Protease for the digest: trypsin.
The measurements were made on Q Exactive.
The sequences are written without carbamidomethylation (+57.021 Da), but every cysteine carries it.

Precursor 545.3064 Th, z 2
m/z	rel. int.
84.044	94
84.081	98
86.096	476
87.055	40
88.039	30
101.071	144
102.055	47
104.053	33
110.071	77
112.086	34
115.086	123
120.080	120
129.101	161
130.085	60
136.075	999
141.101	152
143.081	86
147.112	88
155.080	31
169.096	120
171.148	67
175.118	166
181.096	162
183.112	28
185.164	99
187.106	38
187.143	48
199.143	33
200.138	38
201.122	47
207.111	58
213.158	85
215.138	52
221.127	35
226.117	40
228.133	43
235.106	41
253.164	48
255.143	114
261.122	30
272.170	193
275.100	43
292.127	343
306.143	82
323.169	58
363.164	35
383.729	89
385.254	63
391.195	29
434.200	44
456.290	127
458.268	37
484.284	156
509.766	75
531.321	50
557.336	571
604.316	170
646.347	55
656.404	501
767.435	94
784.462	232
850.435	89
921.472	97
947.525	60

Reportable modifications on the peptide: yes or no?
Negative.

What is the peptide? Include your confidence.
AAYQVTALPR
Reliability: almost certain, 99%
Also possible: n/a

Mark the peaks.
175.118,y1
272.170,y2
385.254,y3
456.290,y4
557.336,y5
656.404,y6
784.462,y7
947.525,y8
143.081,b2
306.143,b3
434.200,b4
255.143,y2-NH3
767.435,y7-NH3
383.729,y7-H2O²⁺
115.086,a2
183.112,int VT-H2O
200.138,int QV-CO
201.122,int VT
207.111,int AY-CO
228.133,int QV
235.106,int AY
292.127,int YQ
363.164,int AYQ
391.195,int YQV
84.044,imm. Q-NH3
86.096,imm. L/I
101.071,imm. Q
112.086,imm. R-NH3
136.075,imm. Y

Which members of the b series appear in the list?
b2, b3 and b4.